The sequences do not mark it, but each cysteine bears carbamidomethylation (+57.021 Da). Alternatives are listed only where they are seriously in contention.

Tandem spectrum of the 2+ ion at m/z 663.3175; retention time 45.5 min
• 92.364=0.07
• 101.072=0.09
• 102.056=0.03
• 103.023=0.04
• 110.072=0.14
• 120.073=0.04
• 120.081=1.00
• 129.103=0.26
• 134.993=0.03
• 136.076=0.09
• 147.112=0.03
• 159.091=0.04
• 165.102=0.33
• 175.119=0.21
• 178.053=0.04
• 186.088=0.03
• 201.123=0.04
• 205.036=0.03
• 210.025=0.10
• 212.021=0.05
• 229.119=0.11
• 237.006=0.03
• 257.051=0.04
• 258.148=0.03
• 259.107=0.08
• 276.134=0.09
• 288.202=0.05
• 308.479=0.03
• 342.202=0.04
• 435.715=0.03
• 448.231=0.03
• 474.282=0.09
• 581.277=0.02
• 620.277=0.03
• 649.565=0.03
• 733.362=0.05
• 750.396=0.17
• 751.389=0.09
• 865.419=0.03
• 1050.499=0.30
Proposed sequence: FQGQDFEWLR - firm
Calculated monoisotopic mass: 1324.6200 Da
Error: +0.3 ppm
Matched intensity: 56%
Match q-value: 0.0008
Protein's organism: Salmo salar
Observed mass: 1324.620 Da
What each peak is:
• 92.364=0.07 n/a
• 101.072=0.09 imm(Q)
• 102.056=0.03 imm(E)
• 103.023=0.04 n/a
• 110.072=0.14 n/a
• 120.073=0.04 n/a
• 120.081=1.00 imm(F)
• 129.103=0.26 n/a
• 134.993=0.03 n/a
• 136.076=0.09 n/a
• 147.112=0.03 n/a
• 159.091=0.04 imm(W)
• 165.102=0.33 n/a
• 175.119=0.21 y_1
• 178.053=0.04 n/a
• 186.088=0.03 internal QG
• 201.123=0.04 n/a
• 205.036=0.03 n/a
• 210.025=0.10 n/a
• 212.021=0.05 n/a
• 229.119=0.11 n/a
• 237.006=0.03 n/a
• 257.051=0.04 n/a
• 258.148=0.03 n/a
• 259.107=0.08 b_2-NH3
• 276.134=0.09 b_2
• 288.202=0.05 y_2
• 308.479=0.03 n/a
• 342.202=0.04 n/a
• 435.715=0.03 n/a
• 448.231=0.03 n/a
• 474.282=0.09 y_3
• 581.277=0.02 n/a
• 620.277=0.03 n/a
• 649.565=0.03 n/a
• 733.362=0.05 y_5-NH3
• 750.396=0.17 y_5
• 751.389=0.09 n/a
• 865.419=0.03 y_6
• 1050.499=0.30 y_8

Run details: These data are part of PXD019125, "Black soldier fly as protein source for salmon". The origin of the sample is Salmo salar. Sample conditions: material: skin mucus; time: 7 weeks of feeding. enzyme=trypsin. The peptide ions were fragmented by HCD; the mass spectrometer was Q Exactive.